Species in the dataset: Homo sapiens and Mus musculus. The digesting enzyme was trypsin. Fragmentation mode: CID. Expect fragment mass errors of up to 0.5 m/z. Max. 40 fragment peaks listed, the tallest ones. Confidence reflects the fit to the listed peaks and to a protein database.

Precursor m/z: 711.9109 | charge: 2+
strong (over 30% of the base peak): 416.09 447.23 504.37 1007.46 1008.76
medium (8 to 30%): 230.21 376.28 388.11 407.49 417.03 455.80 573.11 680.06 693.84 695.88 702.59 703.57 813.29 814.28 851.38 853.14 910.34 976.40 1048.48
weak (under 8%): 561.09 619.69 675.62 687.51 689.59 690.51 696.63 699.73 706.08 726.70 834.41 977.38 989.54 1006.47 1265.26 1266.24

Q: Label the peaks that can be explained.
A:
1007.46: y8
504.37: y8(2+)
416.09: b1
447.23: y2
407.49: y6(2+)
813.29: y6
388.11: a1
976.40: b7
376.28: y1
702.59: precursor-H2O(2+)
910.34: y7
417.03: b1+i
814.28: y6+i
455.80: y7(2+)
977.38: b7+i
989.54: y8-H2O

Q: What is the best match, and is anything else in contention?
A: (tmt)-WPPPPGDAK(tmt)
Posterior probability: 0.99
Alternative assignments: none

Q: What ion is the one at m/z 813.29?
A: m/z 813.29, ion y6, the last 6 residues (PPGDAK), charge 1+.

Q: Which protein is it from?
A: Receptor-type tyrosine-protein phosphatase N2 (Ptprn2, P80560, Mus musculus), residues 281 to 289.

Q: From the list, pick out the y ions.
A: y1, y2, y6, y7 and y8.